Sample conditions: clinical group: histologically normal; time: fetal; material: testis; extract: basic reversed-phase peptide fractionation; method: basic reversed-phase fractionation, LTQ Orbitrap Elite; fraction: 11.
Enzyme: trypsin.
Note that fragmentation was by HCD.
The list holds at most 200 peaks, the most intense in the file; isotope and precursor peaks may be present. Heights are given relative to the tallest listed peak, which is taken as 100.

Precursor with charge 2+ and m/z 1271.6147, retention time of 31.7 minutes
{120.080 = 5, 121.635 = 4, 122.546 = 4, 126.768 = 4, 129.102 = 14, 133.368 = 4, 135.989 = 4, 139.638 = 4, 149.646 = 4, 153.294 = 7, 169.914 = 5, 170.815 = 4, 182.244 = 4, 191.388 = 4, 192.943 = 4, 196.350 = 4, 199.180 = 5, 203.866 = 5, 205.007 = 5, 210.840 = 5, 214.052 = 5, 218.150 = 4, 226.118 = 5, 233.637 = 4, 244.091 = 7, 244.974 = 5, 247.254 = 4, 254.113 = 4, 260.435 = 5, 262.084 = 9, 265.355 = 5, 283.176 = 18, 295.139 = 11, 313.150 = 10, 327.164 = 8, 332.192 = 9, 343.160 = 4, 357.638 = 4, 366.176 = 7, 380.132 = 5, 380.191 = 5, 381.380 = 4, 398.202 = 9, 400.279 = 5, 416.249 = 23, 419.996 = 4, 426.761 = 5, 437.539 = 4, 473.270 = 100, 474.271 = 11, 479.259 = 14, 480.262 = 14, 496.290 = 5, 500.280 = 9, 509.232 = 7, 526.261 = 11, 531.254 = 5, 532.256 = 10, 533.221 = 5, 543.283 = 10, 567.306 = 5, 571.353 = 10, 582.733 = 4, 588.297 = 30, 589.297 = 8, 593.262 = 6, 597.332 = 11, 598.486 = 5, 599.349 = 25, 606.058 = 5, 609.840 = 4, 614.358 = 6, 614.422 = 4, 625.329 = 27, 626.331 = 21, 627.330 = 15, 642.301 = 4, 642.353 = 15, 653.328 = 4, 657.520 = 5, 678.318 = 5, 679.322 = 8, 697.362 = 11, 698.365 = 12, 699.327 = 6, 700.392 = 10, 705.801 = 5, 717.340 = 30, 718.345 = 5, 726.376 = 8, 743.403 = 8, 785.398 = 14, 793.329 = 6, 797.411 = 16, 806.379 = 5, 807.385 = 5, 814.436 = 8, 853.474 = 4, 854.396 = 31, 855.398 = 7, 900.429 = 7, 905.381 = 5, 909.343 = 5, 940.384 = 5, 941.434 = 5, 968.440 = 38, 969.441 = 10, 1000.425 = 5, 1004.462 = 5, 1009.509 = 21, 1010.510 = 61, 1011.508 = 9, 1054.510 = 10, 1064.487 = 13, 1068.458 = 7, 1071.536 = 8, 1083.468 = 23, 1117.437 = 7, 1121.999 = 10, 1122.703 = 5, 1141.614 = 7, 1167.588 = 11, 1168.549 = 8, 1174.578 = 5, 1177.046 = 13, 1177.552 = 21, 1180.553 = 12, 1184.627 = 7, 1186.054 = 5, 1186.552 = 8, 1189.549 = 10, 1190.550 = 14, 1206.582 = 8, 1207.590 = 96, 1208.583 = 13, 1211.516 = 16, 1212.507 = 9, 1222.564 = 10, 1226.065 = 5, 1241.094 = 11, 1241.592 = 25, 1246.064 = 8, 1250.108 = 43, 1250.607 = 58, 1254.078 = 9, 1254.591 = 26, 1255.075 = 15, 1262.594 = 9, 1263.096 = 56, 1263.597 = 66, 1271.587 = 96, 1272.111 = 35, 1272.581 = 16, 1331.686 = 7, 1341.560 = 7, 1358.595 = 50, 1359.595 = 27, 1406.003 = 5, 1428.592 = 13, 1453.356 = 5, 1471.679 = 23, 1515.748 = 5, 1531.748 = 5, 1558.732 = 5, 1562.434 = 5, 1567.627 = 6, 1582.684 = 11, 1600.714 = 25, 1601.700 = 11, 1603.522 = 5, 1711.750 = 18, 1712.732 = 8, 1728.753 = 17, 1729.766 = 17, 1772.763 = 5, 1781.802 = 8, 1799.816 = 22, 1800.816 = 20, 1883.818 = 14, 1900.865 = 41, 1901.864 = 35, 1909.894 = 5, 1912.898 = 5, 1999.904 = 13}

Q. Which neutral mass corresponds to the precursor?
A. The value is 2541.215 Da, the product of (m/z − 1.00728) and 2.

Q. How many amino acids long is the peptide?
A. Number of residues: 22.

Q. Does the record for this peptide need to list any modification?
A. Yes, this peptide has carbamylation on the N-terminus.

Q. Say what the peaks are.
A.
m/z 218.150: y2
m/z 416.249: y4
m/z 473.270: y5
m/z 588.297: y6
m/z 717.340: y7
m/z 854.396: y8
m/z 968.440: y9
m/z 1083.468: y10
m/z 1211.516: y11
m/z 1358.595: y12
m/z 1471.679: y13
m/z 1600.714: y14
m/z 1728.753: y15
m/z 1799.816: y16
m/z 1900.865: y17
m/z 1999.904: y18
m/z 1064.487: y19^2
m/z 1121.999: y20^2
m/z 1186.054: y21^2
m/z 543.283: b4
m/z 642.353: b5
m/z 743.403: b6
m/z 814.436: b7
m/z 1071.536: b9
m/z 1184.627: b10
m/z 1331.686: b11
m/z 129.102: y1-H2O
m/z 699.327: y7-H2O
m/z 1341.560: y12-NH3
m/z 1582.684: y14-H2O
m/z 1711.750: y15-NH3
m/z 1781.802: y16-H2O
m/z 1883.818: y17-NH3
m/z 1177.046: y21-H2O^2
m/z 283.176: b2-NH3
m/z 398.202: b3-NH3
m/z 526.261: b4-NH3
m/z 625.329: b5-NH3
m/z 726.376: b6-NH3
m/z 797.411: b7-NH3
m/z 1054.510: b9-NH3
m/z 1167.588: b10-NH3
m/z 1189.549: b21-H2O^2
m/z 614.358: a5
m/z 1262.594: precursor-H2O^2
m/z 1263.096: precursor-NH3^2
m/z 244.091: internal DQ
m/z 327.164: internal GPTA
m/z 343.160: internal DQV
m/z 120.080: imm(F)
m/z 474.271: y5 13C
m/z 589.297: y6 13C
m/z 626.331: b5-NH3 13C
m/z 627.330: b5-NH3 13C2
m/z 718.345: y7 13C
m/z 855.398: y8 13C
m/z 969.441: y9 13C
m/z 1177.552: y21-H2O^2 13C
m/z 1186.552: y21^2 13C
m/z 1263.597: precursor-NH3^2 13C
m/z 1359.595: y12 13C
m/z 1729.766: y15 13C
m/z 1800.816: y16 13C
m/z 1901.864: y17 13C

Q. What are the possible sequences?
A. [+43.0058]-KKDQVTAQEIFQDNHEDGPTAK (very high, 99%)

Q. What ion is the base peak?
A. m/z 473.270 is due to y5, that is, the last 5 residues (GPTAK), charge 1+.

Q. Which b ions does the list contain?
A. b4, b5, b6, b7, b9, b10 and b11.

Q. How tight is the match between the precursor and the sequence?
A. With a calculated m/z of 1271.6121, the error comes to +2.1 ppm.

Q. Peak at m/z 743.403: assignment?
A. You are looking at b6 at m/z 743.403, which corresponds to the first 6 residues (KKDQVT), charge 1+.